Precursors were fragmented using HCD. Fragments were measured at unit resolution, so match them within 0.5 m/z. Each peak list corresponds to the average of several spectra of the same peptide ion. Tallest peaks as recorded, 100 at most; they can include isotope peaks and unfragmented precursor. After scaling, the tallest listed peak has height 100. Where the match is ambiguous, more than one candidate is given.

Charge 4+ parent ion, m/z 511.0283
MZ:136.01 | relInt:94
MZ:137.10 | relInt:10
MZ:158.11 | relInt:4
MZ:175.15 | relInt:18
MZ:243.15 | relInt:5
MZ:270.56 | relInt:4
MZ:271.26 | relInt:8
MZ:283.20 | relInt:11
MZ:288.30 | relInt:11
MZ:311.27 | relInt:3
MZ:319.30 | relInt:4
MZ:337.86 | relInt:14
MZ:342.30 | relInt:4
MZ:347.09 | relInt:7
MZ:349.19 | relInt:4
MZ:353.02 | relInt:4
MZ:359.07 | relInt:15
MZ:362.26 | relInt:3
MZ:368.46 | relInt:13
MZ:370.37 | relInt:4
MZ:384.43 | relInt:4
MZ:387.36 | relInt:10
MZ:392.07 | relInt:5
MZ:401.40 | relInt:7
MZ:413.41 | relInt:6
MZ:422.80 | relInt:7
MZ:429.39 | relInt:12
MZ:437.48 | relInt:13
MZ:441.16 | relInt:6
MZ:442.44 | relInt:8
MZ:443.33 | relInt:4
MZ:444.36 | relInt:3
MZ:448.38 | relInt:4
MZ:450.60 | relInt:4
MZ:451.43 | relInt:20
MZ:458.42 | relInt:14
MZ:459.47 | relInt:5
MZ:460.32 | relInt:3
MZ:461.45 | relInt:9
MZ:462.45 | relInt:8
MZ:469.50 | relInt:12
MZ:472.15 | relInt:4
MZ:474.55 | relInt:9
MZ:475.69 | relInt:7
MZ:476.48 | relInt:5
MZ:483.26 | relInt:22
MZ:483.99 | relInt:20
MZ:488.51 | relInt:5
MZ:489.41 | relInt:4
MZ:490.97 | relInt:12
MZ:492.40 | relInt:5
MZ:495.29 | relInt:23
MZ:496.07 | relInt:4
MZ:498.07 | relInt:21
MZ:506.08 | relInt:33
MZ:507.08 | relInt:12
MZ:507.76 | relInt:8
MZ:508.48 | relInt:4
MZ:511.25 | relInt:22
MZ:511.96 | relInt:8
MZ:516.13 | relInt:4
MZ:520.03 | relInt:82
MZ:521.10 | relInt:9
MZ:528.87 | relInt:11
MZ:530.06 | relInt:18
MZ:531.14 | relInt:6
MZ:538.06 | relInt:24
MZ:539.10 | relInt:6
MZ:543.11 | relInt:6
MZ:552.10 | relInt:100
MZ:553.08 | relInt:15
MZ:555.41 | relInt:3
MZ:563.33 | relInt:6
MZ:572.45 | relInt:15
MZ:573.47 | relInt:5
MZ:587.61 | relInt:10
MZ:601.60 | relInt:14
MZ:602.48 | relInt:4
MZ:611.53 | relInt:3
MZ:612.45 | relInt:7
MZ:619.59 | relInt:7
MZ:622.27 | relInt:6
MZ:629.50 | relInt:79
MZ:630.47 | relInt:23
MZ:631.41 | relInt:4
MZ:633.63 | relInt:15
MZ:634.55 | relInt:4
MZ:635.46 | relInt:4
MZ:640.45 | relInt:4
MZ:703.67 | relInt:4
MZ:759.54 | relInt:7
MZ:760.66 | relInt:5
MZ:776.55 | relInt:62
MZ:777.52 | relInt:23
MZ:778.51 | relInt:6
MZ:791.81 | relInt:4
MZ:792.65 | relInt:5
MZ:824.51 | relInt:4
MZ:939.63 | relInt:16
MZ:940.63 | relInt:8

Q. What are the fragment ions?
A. 175.15 y1, 288.30 y2, 387.36 y3, 458.42 y4, 572.45 y5, 629.50 y6, 776.55 y7, 939.63 y8, 483.26 b8 2+, 552.10 b9 2+, 633.63 b10 2+, 490.97 b12 3+, 271.26 y2-NH3, 370.37 y3-NH3, 555.41 y5-NH3, 612.45 y6-NH3, 759.54 y7-NH3, 474.55 b8-H2O 2+, 136.01 imm Y, 459.47 y4 iso1, 573.47 y5 iso1, 630.47 y6 iso1, 777.52 y7 iso1, 940.63 y8 iso1

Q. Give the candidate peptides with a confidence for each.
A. RM[Oxidation]RPPLPTHYFGNAVIR
Confidence: near certain, 99%
Lower-ranked matches: none